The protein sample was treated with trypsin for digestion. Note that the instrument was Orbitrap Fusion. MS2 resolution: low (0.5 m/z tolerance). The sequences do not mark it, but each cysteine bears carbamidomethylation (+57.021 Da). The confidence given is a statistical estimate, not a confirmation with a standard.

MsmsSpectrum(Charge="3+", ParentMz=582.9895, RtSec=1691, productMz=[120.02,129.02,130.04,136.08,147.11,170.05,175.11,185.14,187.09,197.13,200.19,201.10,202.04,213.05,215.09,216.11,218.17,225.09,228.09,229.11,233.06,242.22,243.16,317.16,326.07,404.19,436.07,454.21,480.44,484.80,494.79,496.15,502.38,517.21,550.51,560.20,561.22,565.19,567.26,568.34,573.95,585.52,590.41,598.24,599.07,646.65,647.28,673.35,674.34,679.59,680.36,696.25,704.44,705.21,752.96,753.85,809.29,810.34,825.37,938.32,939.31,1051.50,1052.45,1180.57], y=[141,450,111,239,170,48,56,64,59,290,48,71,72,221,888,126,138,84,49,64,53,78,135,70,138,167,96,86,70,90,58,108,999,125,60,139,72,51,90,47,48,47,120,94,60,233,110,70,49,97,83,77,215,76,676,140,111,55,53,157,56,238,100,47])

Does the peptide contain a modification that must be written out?
No modifications to list.

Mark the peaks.
y1 147.11
y2 218.17
y3 317.16
y4 404.19
y5 517.21
y9 1051.50
y10 2+ 590.41
y11 2+ 646.65
y12 2+ 704.44
y13 2+ 752.96
y13 3+ 502.38
b2 243.16
b6 696.25
y1-H2O 129.02
y2-H2O 200.19
y2-NH3 201.10
b2-H2O 225.09
a2 215.09
y8 or b8 938.32
Imm-Y 136.08
y9 iso1 1052.45

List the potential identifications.
EIPDLKLEEYISVAK (prob. 99%)

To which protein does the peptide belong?
REST corepressor (CoRest, Q59E36, Drosophila melanogaster), residues 129 to 143; it is shared, with other genes numbering 1.

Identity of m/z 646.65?
Ion: y11 2+. m/z: 646.65. Corresponds to the last 11 residues (LKLEEYISVAK), charge 2+.

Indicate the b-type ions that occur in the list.
b2 and b6.